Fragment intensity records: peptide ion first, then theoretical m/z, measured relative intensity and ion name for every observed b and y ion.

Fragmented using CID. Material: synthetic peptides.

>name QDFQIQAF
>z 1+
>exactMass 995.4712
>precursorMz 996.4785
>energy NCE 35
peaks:
365.182: 2% y3
391.161: 12% b3
478.266: 3% y4
519.220: 12% b4
606.325: 3% y5
632.304: 39% b5
753.393: 7% y6
760.362: 39% b6
831.400: 100% b7

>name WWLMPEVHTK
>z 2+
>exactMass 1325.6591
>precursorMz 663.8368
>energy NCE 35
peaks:
248.160: 2% y2
355.695: 2% y6++
373.166: 39% b2
385.219: 4% y3
421.215: 1% y7++
477.758: 1% y8++
484.288: 6% y4
486.250: 42% b3
540.260: 1% b8++
570.797: 5% y9++
590.784: 5% b9++
613.330: 2% y5
617.290: 21% b4
710.383: 95% y6
714.343: 1% b5
841.424: 50% y7
843.386: 3% b6
942.454: 3% b7
954.508: 100% y8
1079.513: 3% b8
1140.587: 3% y9
1180.561: 3% b9

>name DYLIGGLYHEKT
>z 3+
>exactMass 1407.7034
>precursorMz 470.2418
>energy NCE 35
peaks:
189.105: 1% y3++
248.160: 1% y2
279.098: 14% b2
339.166: 1% y5++
392.182: 9% b3
395.708: 1% y6++
424.219: 2% y7++
452.730: 31% y8++
505.266: 4% b4
509.272: 29% y9++
514.262: 1% y4
516.761: 4% b9++
562.287: 1% b5
565.814: 100% y10++
581.282: 1% b10++
619.309: 1% b6
645.330: 1% b11++
647.346: 1% y11++
677.325: 1% y5
732.393: 1% b7
790.409: 1% y6
847.431: 1% y7
895.456: 1% b8
904.452: 1% y8
1017.536: 1% y9
1032.515: 1% b9
1161.557: 1% b10

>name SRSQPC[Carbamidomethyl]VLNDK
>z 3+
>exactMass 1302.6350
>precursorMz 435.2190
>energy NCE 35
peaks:
131.574: 1% y2++
147.113: 1% y1
166.090: 1% b3++
230.119: 4% b4++
244.140: 3% b2
245.137: 4% y4++
262.140: 4% y2
278.646: 10% b5++
294.671: 8% y5++
331.172: 2% b3
358.661: 74% b6++
374.687: 1% y6++
376.183: 20% y3
408.195: 88% b7++
423.213: 86% y7++
459.231: 64% b4
464.737: 25% b8++
487.242: 1% y8++
489.267: 100% y4
521.759: 6% b9++
530.758: 3% y9++
556.284: 2% b5
579.272: 6% b10++
588.335: 63% y5
716.314: 6% b6
748.366: 6% y6
815.383: 3% b7
845.419: 7% y7
928.467: 1% b8

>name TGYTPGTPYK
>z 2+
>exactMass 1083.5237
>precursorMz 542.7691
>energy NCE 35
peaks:
159.076: 2% b2
283.153: 1% y5++
310.176: 1% y2
322.140: 18% b3
331.679: 3% y6++
382.203: 1% y7++
407.229: 16% y3
423.187: 40% b4
463.735: 14% y8++
492.245: 1% y9++
508.277: 1% y4
520.240: 3% b5
565.298: 3% y5
577.262: 1% b6
662.351: 100% y6
678.309: 7% b7
763.398: 42% y7
775.362: 1% b8
926.462: 11% y8
938.425: 2% b9
983.483: 2% y9